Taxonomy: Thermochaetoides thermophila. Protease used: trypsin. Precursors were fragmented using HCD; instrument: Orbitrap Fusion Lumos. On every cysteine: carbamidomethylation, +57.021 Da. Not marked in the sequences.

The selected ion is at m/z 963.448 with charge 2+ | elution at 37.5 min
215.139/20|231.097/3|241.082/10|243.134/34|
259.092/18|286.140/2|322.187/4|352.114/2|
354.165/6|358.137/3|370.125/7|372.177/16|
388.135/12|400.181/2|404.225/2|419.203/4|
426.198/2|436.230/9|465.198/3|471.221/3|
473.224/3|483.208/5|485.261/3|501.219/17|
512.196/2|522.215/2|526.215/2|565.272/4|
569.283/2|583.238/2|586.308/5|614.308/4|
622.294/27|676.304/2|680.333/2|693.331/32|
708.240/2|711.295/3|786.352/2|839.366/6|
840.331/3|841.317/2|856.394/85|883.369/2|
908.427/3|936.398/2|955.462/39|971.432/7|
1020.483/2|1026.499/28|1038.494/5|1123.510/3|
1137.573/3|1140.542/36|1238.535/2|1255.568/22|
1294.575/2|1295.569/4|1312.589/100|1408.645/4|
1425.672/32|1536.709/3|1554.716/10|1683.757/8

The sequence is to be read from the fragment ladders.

Precursor m/z 963.448, charge 2+, neutral mass 1924.881 Da.

Stepping through the y ions from the C-terminus, beginning from water plus a proton (19.018):
y2 322.187: +303.169 = possibly F + R (order not shown)
y3 436.230: +114.043 = N
y4 565.272: +129.042 = E
y5 622.294: +57.022 = G
y6 693.331: +71.037 = A
y7 856.394: +163.063 = Y
y8 955.462: +99.068 = V
y9 1026.499: +71.037 = A
y10 1140.542: +114.043 = N
y11 1255.568: +115.026 = D
y12 1312.589: +57.021 = G
y13 1425.672: +113.083 = L/I
y14 1554.716: +129.044 = E
y15 1683.757: +129.041 = E
The whole peptide (MH+) lies 242.13 above the last y ion, matching possibly E + L/I, or K + N (order not shown)

Reading from the N-terminal end, the b series starts at a proton (1.007):
b2 243.134: +242.127 = possibly E + L/I, or K + N (order not shown)
b3 372.177: +129.043 = E
b4 501.219: +129.042 = E
b5 614.308: +113.089 = L/I
b7 786.352: +172.044 = possibly D + G (order not shown)
b9 971.432: +185.080 = possibly A + N, or G + Q (order not shown)

These steps get as far as [242.127 Da]EELGDNAVYAGEN[303.169 Da], leaving the gaps open. Read L as L or I.

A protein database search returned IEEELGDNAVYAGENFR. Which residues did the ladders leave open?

The gap of 242.127 is IE, calculated 242.127.
The gap of 303.169 is FR, calculated 303.170.
The peptide's calculated mass is 1924.880 Da.

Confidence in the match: near certain, 99%
Explained peaks:
| m/z | ion |
|---|---|
| 322.187 | y2 +FR |
| 436.230 | y3 +N |
| 565.272 | y4 +E |
| 622.294 | y5 +G |
| 693.331 | y6 +A |
| 856.394 | y7 +Y |
| 955.462 | y8 +V |
| 1026.499 | y9 +A |
| 1140.542 | y10 +N |
| 1255.568 | y11 +D |
| 1312.589 | y12 +G |
| 1425.672 | y13 +L |
| 1554.716 | y14 +E |
| 1683.757 | y15 +E |
| 243.134 | b2 +IE |
| 372.177 | b3 +E |
| 501.219 | b4 +E |
| 614.308 | b5 +L |
| 786.352 | b7 +GD |
| 971.432 | b9 +NA |
| 419.203 | y3-NH3 |
| 676.304 | y6-NH3 |
| 839.366 | y7-NH3 |
| 1123.510 | y10-NH3 |
| 1238.535 | y11-NH3 |
| 1294.575 | y12-H2O |
| 1295.569 | y12-NH3 |
| 1408.645 | y13-NH3 |
| 1536.709 | y14-H2O |
| 354.165 | b3-H2O |
| 483.208 | b4-H2O |
| 883.369 | b8-NH3 |
| 215.139 | a2 |
| 473.224 | a4 |
| 586.308 | a5 |
| 231.097 | int EE-CO |
| 241.082 | int EE-H2O |
| 259.092 | int EE |
| 286.140 | int LGD |
| 358.137 | int GDNA |
| 370.125 | int EEE-H2O |
| 388.135 | int EEE |
| 400.181 | int LGDN |